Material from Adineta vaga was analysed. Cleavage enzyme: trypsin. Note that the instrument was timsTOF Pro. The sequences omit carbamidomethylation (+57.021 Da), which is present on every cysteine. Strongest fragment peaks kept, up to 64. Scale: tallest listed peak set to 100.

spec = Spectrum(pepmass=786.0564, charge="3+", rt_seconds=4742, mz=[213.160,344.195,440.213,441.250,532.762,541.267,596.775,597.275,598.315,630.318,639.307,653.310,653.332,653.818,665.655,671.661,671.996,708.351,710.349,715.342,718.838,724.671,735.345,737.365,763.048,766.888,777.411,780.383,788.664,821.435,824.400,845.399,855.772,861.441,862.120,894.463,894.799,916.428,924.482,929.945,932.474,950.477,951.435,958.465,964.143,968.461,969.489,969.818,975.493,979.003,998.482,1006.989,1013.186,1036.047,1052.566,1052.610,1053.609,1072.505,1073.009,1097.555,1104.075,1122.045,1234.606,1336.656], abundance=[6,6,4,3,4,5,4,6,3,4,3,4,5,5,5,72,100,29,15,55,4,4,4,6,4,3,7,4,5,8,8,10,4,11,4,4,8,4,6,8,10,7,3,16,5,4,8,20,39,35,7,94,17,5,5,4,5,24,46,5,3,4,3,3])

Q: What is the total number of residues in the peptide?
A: It has 21 residues.

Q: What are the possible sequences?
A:
* LVMPGGIDTHTHFELPFMGTR | 99%

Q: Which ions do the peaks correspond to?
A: b2+ (213.160), b3+ (344.195), internal PGGID (440.213), b4+ (441.250), b12++ (630.318), y18+++ (671.661), y18+++ M+1 (671.996), y6+ (708.351), y19+++ (715.342), parent-NH3+++ (780.383), y7+ (821.435), y16++ (929.945), y8-H2O+ (932.474), y8+ (950.477), y17++ (958.465), y18-NH3++ (998.482), y18++ (1006.989), y19++ (1072.505), y19++ M+1 (1073.009), y9+ (1097.555), y20++ (1122.045), y10+ (1234.606)